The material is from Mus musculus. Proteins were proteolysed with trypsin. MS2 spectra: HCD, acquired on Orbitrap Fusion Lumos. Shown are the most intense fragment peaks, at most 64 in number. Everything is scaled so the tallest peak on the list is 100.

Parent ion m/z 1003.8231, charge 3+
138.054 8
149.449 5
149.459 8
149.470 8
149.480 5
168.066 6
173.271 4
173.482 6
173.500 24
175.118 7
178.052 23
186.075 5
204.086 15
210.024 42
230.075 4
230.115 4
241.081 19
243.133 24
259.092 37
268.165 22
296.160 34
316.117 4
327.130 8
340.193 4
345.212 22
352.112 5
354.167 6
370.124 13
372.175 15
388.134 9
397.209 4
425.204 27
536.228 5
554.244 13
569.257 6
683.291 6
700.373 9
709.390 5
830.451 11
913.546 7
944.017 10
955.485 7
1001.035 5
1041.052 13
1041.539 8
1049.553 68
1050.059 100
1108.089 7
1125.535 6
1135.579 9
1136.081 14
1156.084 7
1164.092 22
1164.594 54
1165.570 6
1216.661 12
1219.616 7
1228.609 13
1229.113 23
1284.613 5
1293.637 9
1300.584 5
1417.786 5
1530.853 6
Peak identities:
345.212: y3
913.546: y8
1216.661: y11
1001.035: y18++
1049.553: y19++
1135.579: y21++
1164.092: y22++
1228.609: y23++
296.160: b3
425.204: b4
554.244: b5
683.291: b6
700.373: y13-NH3++
1041.052: y19-NH3++
1219.616: y23-H2O++
1284.613: y24-NH3++
536.228: b5-H2O
268.165: a3
397.209: a4
230.075: int. GGD
327.130: int. PDN
354.167: int. IEE-H2O
370.124: int. EEE-H2O
372.175: int. IEE
388.134: int. EEE
569.257: int. PDNIE
1050.059: y19++ isotope
1136.081: y21++ isotope
1164.594: y22++ isotope
1229.113: y23++ isotope
Putative IDs:
1. [-17.0265]-QAIEEEGGDPDNIELTVSTDTPNKKPTK, probability 0.90
Modified residues: cyclisation to pyroglutamate on the N-terminus | Formula: C127H205N33O51 | Precursor error: +0.4 ppm | Intensity explained: 61% | Bonds covered: 10 of 27